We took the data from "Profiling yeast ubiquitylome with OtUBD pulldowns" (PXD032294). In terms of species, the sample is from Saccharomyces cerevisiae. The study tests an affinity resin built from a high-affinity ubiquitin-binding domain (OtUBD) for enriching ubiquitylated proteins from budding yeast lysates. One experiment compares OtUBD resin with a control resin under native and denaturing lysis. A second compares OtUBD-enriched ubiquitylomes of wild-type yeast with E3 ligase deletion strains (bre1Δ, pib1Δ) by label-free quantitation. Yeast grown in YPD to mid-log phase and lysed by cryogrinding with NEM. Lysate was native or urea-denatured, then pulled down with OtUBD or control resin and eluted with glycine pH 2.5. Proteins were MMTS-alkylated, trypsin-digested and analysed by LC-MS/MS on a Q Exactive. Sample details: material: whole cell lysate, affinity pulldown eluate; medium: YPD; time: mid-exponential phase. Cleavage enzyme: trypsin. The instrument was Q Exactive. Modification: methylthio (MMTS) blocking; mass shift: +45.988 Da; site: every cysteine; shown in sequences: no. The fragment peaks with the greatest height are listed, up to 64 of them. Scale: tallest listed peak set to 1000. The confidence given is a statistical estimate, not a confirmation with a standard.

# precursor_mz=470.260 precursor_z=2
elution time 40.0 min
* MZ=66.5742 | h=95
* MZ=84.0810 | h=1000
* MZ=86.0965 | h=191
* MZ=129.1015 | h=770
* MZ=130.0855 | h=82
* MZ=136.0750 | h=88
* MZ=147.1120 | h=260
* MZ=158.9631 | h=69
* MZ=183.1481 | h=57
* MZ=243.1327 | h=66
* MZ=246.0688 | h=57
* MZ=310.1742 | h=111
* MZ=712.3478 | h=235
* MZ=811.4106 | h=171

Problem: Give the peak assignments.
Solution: 84.0810 is immonium K-NH3, 129.1015 is y1-H2O, 147.1120 is y1, 712.3478 is y6, 86.0965 is immonium L/I, 811.4106 is y7, 310.1742 is y2, 136.0750 is immonium Y, 130.0855 is y1-NH3

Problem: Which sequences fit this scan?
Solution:
- KVSDSLYK, probability 0.99

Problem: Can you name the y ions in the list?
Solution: y1, y2, y6 and y7.

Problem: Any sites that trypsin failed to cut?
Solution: 1 found, after K1.